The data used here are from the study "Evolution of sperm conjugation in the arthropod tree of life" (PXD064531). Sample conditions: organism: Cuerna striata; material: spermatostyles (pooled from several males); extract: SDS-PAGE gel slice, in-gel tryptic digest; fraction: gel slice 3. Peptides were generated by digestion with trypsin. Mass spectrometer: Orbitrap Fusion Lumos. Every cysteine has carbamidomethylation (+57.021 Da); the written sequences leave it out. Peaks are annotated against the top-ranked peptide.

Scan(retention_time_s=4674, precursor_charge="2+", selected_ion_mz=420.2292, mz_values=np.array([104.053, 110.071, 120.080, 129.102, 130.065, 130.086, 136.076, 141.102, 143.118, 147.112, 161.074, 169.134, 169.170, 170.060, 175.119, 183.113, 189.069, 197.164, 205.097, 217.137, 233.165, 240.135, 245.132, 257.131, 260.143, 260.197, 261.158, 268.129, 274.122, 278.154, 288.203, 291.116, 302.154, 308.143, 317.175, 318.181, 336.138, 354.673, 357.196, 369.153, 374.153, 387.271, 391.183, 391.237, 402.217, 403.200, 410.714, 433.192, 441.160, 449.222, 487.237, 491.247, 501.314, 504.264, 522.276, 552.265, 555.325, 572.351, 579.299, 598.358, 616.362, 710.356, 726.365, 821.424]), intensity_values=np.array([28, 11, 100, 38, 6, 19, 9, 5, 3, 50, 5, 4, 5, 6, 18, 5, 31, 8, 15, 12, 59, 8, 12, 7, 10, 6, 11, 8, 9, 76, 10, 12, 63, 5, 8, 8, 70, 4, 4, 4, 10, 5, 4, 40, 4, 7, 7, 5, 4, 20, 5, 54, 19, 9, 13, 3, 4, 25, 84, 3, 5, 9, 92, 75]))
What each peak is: y(1) = 147.112 | y(2) = 278.154 | y(3) = 391.237 | y(4) = 522.276 | y(5) = 579.299 | y(6) = 726.365 | b(2) = 261.158 | b(3) = 318.181 | b(4) = 449.222 | y(1)-H2O = 129.102 | y(1)-NH3 = 130.086 | y(2)-H2O = 260.143 | y(4)-H2O = 504.264 | a(2) = 233.165 | int(GM-CO) = 161.074 | int(GM) = 189.069 | int(FG) = 205.097 | int(ML-CO) = 217.137 | int(ML) = 245.132 | int(GML) = 302.154 | int(FGM) = 336.138 | int(GMLM) = 433.192 | imm. M = 104.053 | imm. F = 120.080
Best candidate: IFGMLMK (almost certain)
Modified residues: none; Formula: C39H66N8O8S2; Theoretical neutral mass: 838.4445 Da; Intensity explained: 68%; Cleavages seen: 6 of 6; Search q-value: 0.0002; Measured neutral mass: 838.444 Da; Residues whose order the peaks leave open: none